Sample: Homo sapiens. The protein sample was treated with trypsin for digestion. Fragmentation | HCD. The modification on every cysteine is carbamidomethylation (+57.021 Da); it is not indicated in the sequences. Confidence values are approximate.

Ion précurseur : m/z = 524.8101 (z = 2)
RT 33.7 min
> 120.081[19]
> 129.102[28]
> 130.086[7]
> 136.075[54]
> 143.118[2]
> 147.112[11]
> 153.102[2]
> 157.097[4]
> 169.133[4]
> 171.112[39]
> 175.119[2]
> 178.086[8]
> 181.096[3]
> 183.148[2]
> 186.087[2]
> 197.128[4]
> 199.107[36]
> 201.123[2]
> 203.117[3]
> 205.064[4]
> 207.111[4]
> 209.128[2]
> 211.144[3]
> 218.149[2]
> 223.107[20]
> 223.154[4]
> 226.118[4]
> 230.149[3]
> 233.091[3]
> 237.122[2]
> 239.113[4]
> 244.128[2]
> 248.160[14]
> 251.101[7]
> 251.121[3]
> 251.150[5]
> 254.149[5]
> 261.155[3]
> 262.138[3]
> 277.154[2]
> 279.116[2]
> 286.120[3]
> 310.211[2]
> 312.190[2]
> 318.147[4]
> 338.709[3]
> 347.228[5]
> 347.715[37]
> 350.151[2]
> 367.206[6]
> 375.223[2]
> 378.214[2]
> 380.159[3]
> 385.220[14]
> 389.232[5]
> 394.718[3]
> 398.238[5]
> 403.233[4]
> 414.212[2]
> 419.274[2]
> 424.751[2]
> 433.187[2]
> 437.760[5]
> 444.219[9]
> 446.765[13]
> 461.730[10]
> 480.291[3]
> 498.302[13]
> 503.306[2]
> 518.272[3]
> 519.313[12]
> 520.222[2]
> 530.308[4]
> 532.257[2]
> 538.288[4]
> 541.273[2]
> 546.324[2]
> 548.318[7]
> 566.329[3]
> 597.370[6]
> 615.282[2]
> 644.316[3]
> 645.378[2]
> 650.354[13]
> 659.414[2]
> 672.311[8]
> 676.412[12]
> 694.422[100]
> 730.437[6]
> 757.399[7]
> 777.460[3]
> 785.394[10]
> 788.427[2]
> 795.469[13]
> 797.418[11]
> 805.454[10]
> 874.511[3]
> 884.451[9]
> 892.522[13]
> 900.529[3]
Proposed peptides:
1) [+43.0058]-IPTPVIHTK 0.99
PTMs: carbamylation on the N-terminus
Molecular formula: C48H81N13O13
Cleavages seen: 8 of 8
Order not fixed by the main ion series: none
Peak labels: a1 at 129.10, y1-NH3 at 130.09, y1 at 147.11, b1 at 157.10, internal-PV-CO at 169.13, internal-PT-CO at 171.11, internal-PT-H2O at 181.10, internal-PV at 197.13, internal-PT at 199.11, internal-IH-CO at 223.15, y2-H2O at 230.15, internal-HT at 239.11, y2 at 248.16, internal-IH at 251.15, b2 at 254.15, internal-PVI at 310.21, y6-H2O 2+ at 338.71, y6 2+ at 347.72, y3-H2O at 367.21, y3 at 385.22, y7-H2O 2+ at 389.23, y7 2+ at 398.24, y8-H2O 2+ at 437.76, y8 2+ at 446.77, y4-H2O at 480.29, y4 at 498.30, internal-PVIHT at 548.32, y5 at 597.37, y6-H2O at 676.41, y6 at 694.42, y7-H2O at 777.46, y7 at 795.47, y8-H2O at 874.51, y8 at 892.52